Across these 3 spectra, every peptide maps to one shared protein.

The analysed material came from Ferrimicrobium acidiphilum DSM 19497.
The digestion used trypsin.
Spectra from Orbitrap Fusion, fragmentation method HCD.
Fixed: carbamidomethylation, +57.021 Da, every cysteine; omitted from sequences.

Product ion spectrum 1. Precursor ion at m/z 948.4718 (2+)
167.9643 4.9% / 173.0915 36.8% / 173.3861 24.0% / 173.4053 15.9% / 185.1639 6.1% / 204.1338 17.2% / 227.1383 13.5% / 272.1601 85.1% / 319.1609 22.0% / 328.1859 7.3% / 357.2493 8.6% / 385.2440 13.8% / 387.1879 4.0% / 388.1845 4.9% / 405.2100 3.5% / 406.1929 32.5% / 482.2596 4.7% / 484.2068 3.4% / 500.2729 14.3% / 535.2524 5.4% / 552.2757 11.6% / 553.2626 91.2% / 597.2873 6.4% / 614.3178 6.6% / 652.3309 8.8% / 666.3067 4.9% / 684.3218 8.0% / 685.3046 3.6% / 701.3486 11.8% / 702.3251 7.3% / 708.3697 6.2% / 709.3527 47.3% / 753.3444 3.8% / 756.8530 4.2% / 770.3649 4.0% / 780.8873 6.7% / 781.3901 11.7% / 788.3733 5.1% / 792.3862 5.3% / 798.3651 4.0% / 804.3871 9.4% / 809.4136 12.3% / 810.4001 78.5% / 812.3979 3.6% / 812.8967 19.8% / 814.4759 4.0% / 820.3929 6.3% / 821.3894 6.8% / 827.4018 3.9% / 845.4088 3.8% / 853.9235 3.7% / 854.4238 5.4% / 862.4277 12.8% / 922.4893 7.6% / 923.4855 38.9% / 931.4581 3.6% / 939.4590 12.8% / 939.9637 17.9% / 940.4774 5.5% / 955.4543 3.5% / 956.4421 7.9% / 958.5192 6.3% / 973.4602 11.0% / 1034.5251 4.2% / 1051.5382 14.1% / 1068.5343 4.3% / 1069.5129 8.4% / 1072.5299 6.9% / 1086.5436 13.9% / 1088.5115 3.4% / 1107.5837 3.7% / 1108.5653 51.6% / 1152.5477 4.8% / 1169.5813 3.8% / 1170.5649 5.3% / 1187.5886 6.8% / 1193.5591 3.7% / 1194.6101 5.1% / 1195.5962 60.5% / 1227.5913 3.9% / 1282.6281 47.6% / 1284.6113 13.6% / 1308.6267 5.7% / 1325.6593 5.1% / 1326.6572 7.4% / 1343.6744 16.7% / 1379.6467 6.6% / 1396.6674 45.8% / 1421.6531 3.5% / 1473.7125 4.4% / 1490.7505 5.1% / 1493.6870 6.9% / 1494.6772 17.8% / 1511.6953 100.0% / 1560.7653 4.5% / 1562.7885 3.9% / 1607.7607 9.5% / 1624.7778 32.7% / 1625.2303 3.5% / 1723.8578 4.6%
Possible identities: {"TAVIDNSSGQITGVFSN[Deamidated]GK": "99%"}
Peaks accounted for: 204.1338 y2, 319.1609 y3, 406.1929 y4, 553.2626 y5, 652.3309 y6, 709.3527 y7, 810.4001 y8, 923.4855 y9, 1051.5382 y10, 1108.5653 y11, 1195.5962 y12, 1282.6281 y13, 1396.6674 y14, 1511.6953 y15, 1624.7778 y16, 812.8967 y16++, 1723.8578 y17, 862.4277 y17++, 173.0915 b2, 272.1601 b3, 385.2440 b4, 500.2729 b5, 614.3178 b6, 701.3486 b7, 788.3733 b8, 845.4088 b9, 973.4602 b10, 1086.5436 b11, 1187.5886 b12, 1343.6744 b14, 1490.7505 b15, 388.1845 y4-H2O, 535.2524 y5-H2O, 792.3862 y8-H2O, 1034.5251 y10-NH3, 1379.6467 y14-NH3, 1493.6870 y15-H2O, 1494.6772 y15-NH3, 1607.7607 y16-NH3, 804.3871 y16-NH3++, 853.9235 y17-NH3++, 482.2596 b5-H2O, 597.2873 b6-NH3, 684.3218 b7-NH3, 770.3649 b8-H2O, 955.4543 b10-H2O, 956.4421 b10-NH3, 1068.5343 b11-H2O, 1069.5129 b11-NH3, 1169.5813 b12-H2O, 1170.5649 b12-NH3, 1227.5913 b13-NH3, 1325.6593 b14-H2O, 1326.6572 b14-NH3, 1473.7125 b15-NH3, 1560.7653 b16-NH3, 357.2493 a4, 939.4590 parent-H2O++, 939.9637 parent-NH3++, 328.1859 int(VID), 854.4238 y17-NH3++ 13C

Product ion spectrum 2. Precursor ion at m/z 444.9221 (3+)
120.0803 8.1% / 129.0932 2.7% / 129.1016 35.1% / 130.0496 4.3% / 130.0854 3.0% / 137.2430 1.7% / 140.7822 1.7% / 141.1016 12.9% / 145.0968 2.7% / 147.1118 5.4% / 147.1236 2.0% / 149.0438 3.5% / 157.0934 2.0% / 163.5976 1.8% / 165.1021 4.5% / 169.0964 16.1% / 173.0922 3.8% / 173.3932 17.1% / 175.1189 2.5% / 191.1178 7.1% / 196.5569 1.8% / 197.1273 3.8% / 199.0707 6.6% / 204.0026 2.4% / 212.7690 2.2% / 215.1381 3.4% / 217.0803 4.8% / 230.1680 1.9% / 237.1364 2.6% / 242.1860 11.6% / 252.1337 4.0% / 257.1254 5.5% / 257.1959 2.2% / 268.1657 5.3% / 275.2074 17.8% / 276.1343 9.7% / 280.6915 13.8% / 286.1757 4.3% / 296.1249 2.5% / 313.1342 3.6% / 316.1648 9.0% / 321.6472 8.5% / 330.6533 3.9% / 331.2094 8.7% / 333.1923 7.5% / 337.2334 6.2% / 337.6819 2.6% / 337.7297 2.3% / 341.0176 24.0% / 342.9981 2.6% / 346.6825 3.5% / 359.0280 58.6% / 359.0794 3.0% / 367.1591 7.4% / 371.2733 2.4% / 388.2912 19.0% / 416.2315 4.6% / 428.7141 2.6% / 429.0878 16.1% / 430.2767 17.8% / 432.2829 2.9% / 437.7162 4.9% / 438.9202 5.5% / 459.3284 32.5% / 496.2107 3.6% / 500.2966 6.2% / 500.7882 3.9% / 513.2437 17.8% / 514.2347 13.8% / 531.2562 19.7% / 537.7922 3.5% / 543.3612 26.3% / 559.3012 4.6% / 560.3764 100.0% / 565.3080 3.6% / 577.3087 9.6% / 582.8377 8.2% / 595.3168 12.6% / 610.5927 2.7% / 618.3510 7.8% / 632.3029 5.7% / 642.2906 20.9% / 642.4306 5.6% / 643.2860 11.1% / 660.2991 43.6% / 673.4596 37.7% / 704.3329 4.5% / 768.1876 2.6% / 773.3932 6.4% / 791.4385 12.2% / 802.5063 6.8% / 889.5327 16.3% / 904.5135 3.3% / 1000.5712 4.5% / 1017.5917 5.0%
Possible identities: {"PAFQSEITALKK": "99%"}
Peaks accounted for: 147.1118 y1, 275.2074 y2, 388.2912 y3, 459.3284 y4, 230.1680 y4++, 560.3764 y5, 280.6915 y5++, 673.4596 y6, 337.2334 y6++, 802.5063 y7, 889.5327 y8, 1017.5917 y9, 582.8377 y10++, 618.3510 y11++, 169.0964 b2, 316.1648 b3, 531.2562 b5, 660.2991 b6, 129.1016 y1-H2O, 130.0854 y1-NH3, 257.1959 y2-H2O, 1000.5712 y9-NH3, 500.2966 y9-H2O++, 500.7882 y9-NH3++, 513.2437 b5-H2O, 642.2906 b6-H2O, 141.1016 a2, 632.3029 a6, 438.9202 parent-H2O+++, 145.0968 int(TA-CO), 173.0922 int(TA), 197.1273 int(IT-H2O), 199.0707 int(SE-H2O), 215.1381 int(IT), 217.0803 int(SE), 242.1860 int(LK), 268.1657 int(ITA-H2O), 276.1343 int(FQ), 286.1757 int(ITA), 120.0803 immonium F

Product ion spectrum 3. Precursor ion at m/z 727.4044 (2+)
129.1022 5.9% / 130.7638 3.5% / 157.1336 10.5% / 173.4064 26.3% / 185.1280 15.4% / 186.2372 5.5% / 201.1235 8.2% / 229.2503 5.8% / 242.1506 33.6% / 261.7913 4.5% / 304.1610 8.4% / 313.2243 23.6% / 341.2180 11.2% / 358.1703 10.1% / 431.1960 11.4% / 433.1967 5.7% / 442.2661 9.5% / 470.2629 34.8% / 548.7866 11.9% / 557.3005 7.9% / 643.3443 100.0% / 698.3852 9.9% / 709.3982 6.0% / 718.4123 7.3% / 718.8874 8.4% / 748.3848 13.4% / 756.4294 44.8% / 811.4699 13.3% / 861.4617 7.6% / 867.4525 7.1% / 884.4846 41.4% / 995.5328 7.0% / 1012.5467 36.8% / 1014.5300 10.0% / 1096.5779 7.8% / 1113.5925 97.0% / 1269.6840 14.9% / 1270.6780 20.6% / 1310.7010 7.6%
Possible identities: {"ALGVTQQLPLEER": "99%"}
Peaks accounted for: 304.1610 y2, 643.3443 y5, 756.4294 y6, 884.4846 y7, 1012.5467 y8, 1113.5925 y9, 557.3005 y9++, 1269.6840 y11, 185.1280 b2, 242.1506 b3, 341.2180 b4, 442.2661 b5, 698.3852 b7, 811.4699 b8, 867.4525 y7-NH3, 1096.5779 y9-NH3, 548.7866 y9-NH3++, 157.1336 a2, 313.2243 a4, 718.8874 parent-NH3++, 201.1235 int(VT), 358.1703 int(TQQ), 1270.6780 y11 13C

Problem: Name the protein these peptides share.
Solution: ATP-dependent zinc metalloprotease FtsH (ftsH1, A0A0D8FZ00).

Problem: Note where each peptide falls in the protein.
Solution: TAVIDNSSGQITGVFSNGK (91-109), PAFQSEITALKK (118-129), ALGVTQQLPLEER (486-498).

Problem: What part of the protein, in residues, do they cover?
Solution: 6%, that is 44 of 679 residues.